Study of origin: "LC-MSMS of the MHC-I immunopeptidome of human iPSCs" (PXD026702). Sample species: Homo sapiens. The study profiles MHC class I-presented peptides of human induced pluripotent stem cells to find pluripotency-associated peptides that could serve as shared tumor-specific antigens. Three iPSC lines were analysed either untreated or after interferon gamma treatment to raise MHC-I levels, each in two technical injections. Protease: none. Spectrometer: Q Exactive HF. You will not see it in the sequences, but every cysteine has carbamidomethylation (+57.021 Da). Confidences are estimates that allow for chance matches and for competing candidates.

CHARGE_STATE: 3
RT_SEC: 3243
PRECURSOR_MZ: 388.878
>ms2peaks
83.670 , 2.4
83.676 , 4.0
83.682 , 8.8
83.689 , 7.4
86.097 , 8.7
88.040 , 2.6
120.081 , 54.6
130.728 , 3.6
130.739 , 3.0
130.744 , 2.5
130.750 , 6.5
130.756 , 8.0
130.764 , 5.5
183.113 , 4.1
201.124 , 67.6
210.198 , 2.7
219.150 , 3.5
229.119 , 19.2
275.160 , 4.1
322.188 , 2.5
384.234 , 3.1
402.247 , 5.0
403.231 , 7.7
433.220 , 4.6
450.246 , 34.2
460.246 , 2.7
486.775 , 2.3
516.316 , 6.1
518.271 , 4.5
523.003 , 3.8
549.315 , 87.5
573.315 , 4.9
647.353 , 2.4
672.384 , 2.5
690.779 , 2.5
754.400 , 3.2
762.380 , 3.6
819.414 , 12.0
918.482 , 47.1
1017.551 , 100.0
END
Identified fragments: {"403.231": "y3", "516.316": "y4", "647.353": "y5", "762.380": "y6", "1017.551": "y8", "518.271": "b4", "229.119": "y2-H2O", "219.150": "a2", "86.097": "imm. L/I", "88.040": "imm. D", "120.081": "imm. F"}
Proposed sequence: FVRDMIREV
Probability: 99%
Modified residues: none
Calculated monoisotopic mass: 1163.6121 Da
Bond coverage: 5 of 8
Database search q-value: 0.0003
From protein: Large ribosomal subunit protein eL36 (RPL36, Q9Y3U8)
Species: Homo sapiens
Observed mass: 1163.612 Da
Order not shown by the fragments: V2-R3, R7-V9